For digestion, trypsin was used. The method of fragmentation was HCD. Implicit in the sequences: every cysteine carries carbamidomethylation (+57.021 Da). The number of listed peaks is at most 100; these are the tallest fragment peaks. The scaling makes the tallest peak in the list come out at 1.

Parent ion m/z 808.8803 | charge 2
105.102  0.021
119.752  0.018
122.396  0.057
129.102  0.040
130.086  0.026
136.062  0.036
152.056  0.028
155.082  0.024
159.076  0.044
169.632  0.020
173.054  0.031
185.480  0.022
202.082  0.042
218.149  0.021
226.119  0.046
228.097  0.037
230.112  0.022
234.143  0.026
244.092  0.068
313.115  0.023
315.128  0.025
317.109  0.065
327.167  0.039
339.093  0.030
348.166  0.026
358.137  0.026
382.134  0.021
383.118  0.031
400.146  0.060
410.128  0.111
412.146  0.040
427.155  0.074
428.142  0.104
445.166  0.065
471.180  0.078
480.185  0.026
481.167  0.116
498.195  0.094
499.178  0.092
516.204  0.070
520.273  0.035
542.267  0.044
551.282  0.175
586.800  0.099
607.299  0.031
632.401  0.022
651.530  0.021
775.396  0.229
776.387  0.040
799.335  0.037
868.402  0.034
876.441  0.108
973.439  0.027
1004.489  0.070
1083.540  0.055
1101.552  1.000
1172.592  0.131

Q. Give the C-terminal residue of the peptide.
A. That is lysine (K).

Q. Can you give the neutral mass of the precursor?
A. With 1.00728 as the proton mass, (m/z − 1.00728) × 2 = 1615.746 Da.

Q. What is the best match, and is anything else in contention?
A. SNDGAAPGATPASGSAASK
Estimated probability: 0.99

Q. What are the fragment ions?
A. y2 = 234.143, y6 = 520.273, y7 = 607.299, y9 = 775.396, y10 = 876.441, y12 = 1004.489, y13 = 1101.552, y13++ = 551.282, y14 = 1172.592, y14++ = 586.800, b2 = 202.082, b3 = 317.109, b5 = 445.166, b6 = 516.204, y1-H2O = 129.102, y1-NH3 = 130.086, y13-H2O = 1083.540, y13-H2O++ = 542.267, b5-H2O = 427.155, b5-NH3 = 428.142, b6-H2O = 498.195, b6-NH3 = 499.178, int PG = 155.082, int AS = 159.076, int DG = 173.054, int APG = 226.119, int GAT = 230.112, int DGA = 244.092, int DGAA = 315.128, int PGAT = 327.167, int NDGA = 358.137

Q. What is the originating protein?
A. Vacuolar protein sorting-associated protein 11 homolog (VPS11, Q9H270), residues 23 to 41.